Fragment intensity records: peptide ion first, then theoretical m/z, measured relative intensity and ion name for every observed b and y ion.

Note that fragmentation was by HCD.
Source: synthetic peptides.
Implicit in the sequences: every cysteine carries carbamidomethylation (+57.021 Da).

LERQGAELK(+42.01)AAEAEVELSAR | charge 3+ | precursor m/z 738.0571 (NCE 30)
175.1190(90) y1, 243.1339(60) b2, 246.1561(90) y2, 333.1881(270) y3, 337.6952(20) y6^2, 392.7010(30) b7^2,
399.2350(60) b3, 446.2722(300) y4, 449.2431(40) b8^2, 527.2936(50) b4, 534.2958(410) b9^2, 569.8144(320) b10^2,
575.3148(559) y5, 584.3151(20) b5, 605.3329(190) b11^2, 655.3522(120) b6, 658.3463(40) y12^2, 669.8542(120) b12^2,
674.3832(609) y6, 705.3728(80) b13^2, 769.8941(50) b14^2, 784.3948(410) b7, 803.4258(759) y7, 874.4629(999) y8,
897.4789(380) b8, 985.5187(210) y18^2, 1003.5055(799) y9, 1067.5844(370) b9, 1074.5426(759) y10, 1138.6215(250) b10,
1145.5797(659) y11, 1209.6586(120) b11, 1315.6852(70) y12, 1338.7012(50) b12

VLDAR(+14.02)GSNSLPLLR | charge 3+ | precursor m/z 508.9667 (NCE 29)
175.1190(50) y1, 213.1598(90) b2, 249.6736(150) y4^2, 288.2030(20) y2, 401.2871(30) y3, 457.7382(40) b9^2,
498.3398(769) y4, 563.8382(10) y10^2, 599.3568(220) y11^2, 611.4239(30) y5, 656.8702(999) y12^2, 698.4559(20) y6,
713.4122(380) y13^2, 827.4370(20) b8, 914.4690(180) b9, 1027.5531(40) b10

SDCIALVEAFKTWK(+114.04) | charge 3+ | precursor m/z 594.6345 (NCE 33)
131.0815(100) y1^2, 203.0663(430) b2, 261.1557(749) y1, 363.0969(999) b3, 447.2350(410) y2, 447.7452(30) y6^2,
476.1810(120) b4, 512.2665(50) y7^2, 547.2181(370) b5, 548.2827(260) y3, 561.8007(110) y8^2, 653.8613(50) y10^2,
660.3021(310) b6, 676.3777(480) y4, 759.3705(90) b7, 823.4461(579) y5, 888.4131(40) b8, 894.4832(709) y6,
1023.5258(819) y7, 1122.5942(370) y8, 1235.6783(50) y9, 1306.7155(100) y10

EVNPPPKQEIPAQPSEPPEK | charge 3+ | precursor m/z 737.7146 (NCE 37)
147.1128(30) y1, 229.1183(70) b2, 276.1554(20) y2, 343.1612(70) b3, 373.2082(140) y3, 392.1978(70) y7^2,
440.2140(20) b4, 470.2609(999) y4, 540.2720(30) y10^2, 599.3035(40) y5, 686.3356(60) y6, 783.3883(579) y7,
886.4649(40) y16^2, 890.4730(20) b8, 911.4469(20) y8, 934.9913(20) y17^2, 982.4840(40) y9, 1019.5156(100) b9,
1079.5367(130) y10, 1132.5997(40) b10

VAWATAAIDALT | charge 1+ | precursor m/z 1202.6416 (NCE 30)
357.1921(340) b3, 428.2292(430) b4, 529.2769(200) b5, 600.3140(699) b6, 671.3511(999) b7, 784.4352(420) b8,
899.4622(260) b9, 970.4993(240) b10

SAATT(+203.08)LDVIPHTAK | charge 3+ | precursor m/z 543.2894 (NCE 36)
147.1128(50) y1, 159.0764(300) b2, 218.1499(30) y2, 230.1135(220) b3, 319.1976(170) y3, 331.1612(80) b4,
456.2565(80) y4, 553.3093(999) y5, 666.3933(160) y6, 741.3777(20) b13^2, 765.4617(120) y7, 880.4887(280) y8,
993.5728(180) y9

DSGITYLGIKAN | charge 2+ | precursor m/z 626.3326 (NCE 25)
133.0608(130) y1, 203.0663(60) b2, 204.0979(110) y2, 260.0877(240) b3, 332.1928(470) y3, 373.1718(320) b4,
440.2504(30) y8^2, 445.2769(120) y4, 474.2195(220) b5, 496.7924(20) y9^2, 502.2984(819) y5, 525.3031(10) y10^2,
560.3058(20) b11^2, 568.8192(10) y11^2, 615.3824(539) y6, 637.2828(160) b6, 750.3668(150) b7, 778.4457(430) y7,
807.3883(80) b8, 879.4935(999) y8, 920.4724(90) b9, 992.5775(30) y9, 1049.5990(70) y10, 1119.6045(70) b11

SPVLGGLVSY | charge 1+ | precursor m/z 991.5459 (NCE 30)
185.0921(130) b2, 269.1132(90) y2, 284.1605(859) b3, 368.1816(80) y3, 397.2445(390) b4, 454.2660(220) b5,
511.2875(669) b6, 624.3715(999) b7, 708.3926(70) y7, 723.4399(360) b8, 810.4720(80) b9